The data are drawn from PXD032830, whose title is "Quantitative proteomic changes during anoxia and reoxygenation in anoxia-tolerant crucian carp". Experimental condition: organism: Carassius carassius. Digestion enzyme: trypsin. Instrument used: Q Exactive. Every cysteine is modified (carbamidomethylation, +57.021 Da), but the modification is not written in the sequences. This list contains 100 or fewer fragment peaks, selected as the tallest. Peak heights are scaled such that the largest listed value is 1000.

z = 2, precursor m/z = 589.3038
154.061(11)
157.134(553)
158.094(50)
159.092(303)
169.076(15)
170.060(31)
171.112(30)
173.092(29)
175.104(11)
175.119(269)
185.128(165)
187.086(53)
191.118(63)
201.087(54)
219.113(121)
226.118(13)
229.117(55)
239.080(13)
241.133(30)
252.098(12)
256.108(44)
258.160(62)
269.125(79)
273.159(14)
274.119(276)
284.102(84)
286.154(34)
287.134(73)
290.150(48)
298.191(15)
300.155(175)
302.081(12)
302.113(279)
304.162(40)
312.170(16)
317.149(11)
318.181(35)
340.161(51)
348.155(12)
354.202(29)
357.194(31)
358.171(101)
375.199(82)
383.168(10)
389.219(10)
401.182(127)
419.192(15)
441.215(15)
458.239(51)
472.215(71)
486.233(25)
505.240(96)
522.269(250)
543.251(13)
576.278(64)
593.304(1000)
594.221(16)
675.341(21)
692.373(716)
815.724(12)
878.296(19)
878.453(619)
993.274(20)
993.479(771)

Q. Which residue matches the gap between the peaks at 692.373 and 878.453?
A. Difference 186.080, in line with tryptophan (W) (residue mass 186.079).

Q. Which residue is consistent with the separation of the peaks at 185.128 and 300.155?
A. The gap is 115.027, which matches aspartate (D), residue mass 115.027.

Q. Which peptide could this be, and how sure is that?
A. AIDWVAFAER
ID confidence: very high, 99%

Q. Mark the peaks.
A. [(175.12, "y1"), (304.16, "y2"), (375.20, "y3"), (522.27, "y4"), (593.30, "y5"), (692.37, "y6"), (878.45, "y7"), (993.48, "y8"), (185.13, "b2"), (300.16, "b3"), (486.23, "b4"), (158.09, "y1-NH3"), (286.15, "y2-H2O"), (287.13, "y2-NH3"), (358.17, "y3-NH3"), (505.24, "y4-NH3"), (576.28, "y5-NH3"), (675.34, "y6-NH3"), (157.13, "a2"), (458.24, "a4"), (171.11, "internal VA"), (173.09, "internal AE-CO"), (191.12, "internal AF-CO"), (201.09, "internal AE"), (219.11, "internal AF"), (229.12, "internal ID"), (274.12, "internal DW-CO"), (290.15, "internal AFA"), (302.11, "internal DW"), (318.18, "internal VAF"), (348.16, "internal FAE"), (357.19, "internal WVA"), (389.22, "internal VAFA"), (401.18, "internal DWV"), (419.19, "internal AFAE"), (472.22, "internal DWVA"), (159.09, "imm. W")]